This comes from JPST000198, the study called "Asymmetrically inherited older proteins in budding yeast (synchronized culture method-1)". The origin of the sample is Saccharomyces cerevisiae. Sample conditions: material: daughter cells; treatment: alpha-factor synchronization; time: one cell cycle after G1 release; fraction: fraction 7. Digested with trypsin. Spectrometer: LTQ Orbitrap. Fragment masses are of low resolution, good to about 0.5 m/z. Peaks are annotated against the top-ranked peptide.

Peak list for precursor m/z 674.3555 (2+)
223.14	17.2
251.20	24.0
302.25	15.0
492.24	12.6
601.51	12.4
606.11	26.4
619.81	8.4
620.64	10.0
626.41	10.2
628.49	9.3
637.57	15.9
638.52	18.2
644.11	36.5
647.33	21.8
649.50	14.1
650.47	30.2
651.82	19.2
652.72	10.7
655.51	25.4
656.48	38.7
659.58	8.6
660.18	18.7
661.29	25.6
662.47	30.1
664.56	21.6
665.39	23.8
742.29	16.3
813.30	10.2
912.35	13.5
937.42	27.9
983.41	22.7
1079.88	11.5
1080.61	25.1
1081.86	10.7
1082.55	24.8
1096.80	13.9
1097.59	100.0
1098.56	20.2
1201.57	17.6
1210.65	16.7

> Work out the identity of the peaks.
ion	m/z
y10	1097.59
y9	937.42
y11^2	606.11
b10	1082.55
b2	251.20
p-H2O^2	665.39
b9	983.41
y10 isotope	1098.56
a2	223.14
y11	1210.65
b6	742.29
b8	912.35
b9^2	492.24
b7	813.30

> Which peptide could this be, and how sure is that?
HIC[Carbamidomethyl]SEDAVAVLK[Label:13C(6)]
Certainty: 99%
Other possibilities: none in contention

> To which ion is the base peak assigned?
The ion at m/z 1097.59 is y10, corresponding to the last 10 residues (CSEDAVAVLK), charge 1+.

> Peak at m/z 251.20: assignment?
m/z 251.20 corresponds to b2, i.e. the first 2 residues (HI), charge 1+.